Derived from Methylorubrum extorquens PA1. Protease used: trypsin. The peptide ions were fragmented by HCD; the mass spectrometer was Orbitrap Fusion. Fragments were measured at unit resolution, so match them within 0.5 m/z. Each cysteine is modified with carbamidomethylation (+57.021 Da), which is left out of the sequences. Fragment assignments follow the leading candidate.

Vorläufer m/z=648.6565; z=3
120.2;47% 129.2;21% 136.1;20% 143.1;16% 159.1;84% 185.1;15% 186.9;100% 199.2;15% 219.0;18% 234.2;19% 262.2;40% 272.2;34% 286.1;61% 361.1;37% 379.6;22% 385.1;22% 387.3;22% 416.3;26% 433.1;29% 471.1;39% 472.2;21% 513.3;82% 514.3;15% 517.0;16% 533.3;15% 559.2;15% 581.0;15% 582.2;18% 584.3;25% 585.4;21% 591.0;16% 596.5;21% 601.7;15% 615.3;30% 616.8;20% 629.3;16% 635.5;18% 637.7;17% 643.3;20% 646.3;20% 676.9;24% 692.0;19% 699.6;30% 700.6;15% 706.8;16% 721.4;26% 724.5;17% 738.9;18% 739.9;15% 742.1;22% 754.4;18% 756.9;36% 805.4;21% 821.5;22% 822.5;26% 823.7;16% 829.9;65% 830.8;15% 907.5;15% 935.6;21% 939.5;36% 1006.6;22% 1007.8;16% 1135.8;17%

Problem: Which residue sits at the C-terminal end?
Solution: K = lysine.

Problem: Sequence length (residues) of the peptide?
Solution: The peptide is 18 residues long.

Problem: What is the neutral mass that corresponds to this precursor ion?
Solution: 1942.948 Da, which is the difference m/z − 1.00728 multiplied by 3.

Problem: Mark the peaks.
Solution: 262.2 = y2 +DK, 416.3 = y4 +PG, 513.3 = y5 +P, 721.4 = y7 +AH, 361.1 = y7++, 822.5 = y8 +T, 935.6 = y9 +L, 1006.6 = y10 +A, 699.6 = y13++ +VYE, 756.9 = y14++ +N, 829.9 = y15++ +F, 186.9 = b2 +DA, 286.1 = b3 +V, 646.3 = b6 +FNV, 805.4 = y8-NH3, 629.3 = b6-NH3, 159.1 = a2, 120.2 = Imm-F, 136.1 = Imm-Y, 514.3 = y5 isotope

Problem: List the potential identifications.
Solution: DAVFNVYEALTAHPPGDK (confident)

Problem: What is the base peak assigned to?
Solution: Ion b2 is the peak at m/z 186.9: the first 2 residues (DA), charge 1+.

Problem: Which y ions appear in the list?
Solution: y2, y4, y5, y7, y8, y9, y10, y13, y14 and y15.

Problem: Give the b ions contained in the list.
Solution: b2, b3 and b6.

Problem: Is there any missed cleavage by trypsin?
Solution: None.